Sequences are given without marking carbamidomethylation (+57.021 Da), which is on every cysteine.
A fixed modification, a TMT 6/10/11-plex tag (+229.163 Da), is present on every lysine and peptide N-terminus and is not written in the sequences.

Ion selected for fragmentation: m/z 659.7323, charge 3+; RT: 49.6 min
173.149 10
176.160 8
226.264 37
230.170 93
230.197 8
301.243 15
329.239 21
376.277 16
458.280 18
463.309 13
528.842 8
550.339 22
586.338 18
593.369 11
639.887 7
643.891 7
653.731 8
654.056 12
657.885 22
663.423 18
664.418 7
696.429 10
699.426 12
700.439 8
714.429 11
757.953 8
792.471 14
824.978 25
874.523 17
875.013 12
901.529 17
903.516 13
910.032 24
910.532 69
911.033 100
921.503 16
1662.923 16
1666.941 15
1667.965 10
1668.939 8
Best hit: VEQLKEELSSK
Estimated probability: 99%
Mods: only the fixed ones | Elemental formula: C79[13C]12H156N17[15N]3O27 | Cleavages seen: 10 of 10 | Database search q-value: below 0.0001 | Protein: ELKS/Rab6-interacting/CAST family member 1 (ERC1, Q8IUD2) | Position in protein: 440-450 | Measured neutral mass: 1976.175 Da | Order taken from the database: none
Identified fragments:
- y1 +K, 376.28
- y2 +S, 463.31
- y3 +S, 550.34
- y4 +L, 663.42
- y5 +E, 792.47
- y6 +E, 921.50
- y7++ +K, 639.89
- y8++ +L, 696.43
- y10++ +EQ, 824.98
- b1 +V, 329.24
- b2 +E, 458.28
- b3 +Q, 586.34
- b4 +L, 699.43
- b5++ +K, 528.84
- b6++ +E, 593.37
- b7++ +E, 657.89
- b8++ +L, 714.43
- b9++ +S, 757.95
- a1, 301.24
- precursor-H2O+++, 653.73
- precursor-NH3+++, 654.06
- intact tag, 230.17

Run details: Derived from Homo sapiens. Conditions of this sample: strain: SaOS-2; material: osteosarcoma cells; tmt mix: MST4 overexpression and empty vector control, three replicates each. The digestion used trypsin. Peptides were fragmented with HCD and the spectra were recorded on Orbitrap Fusion.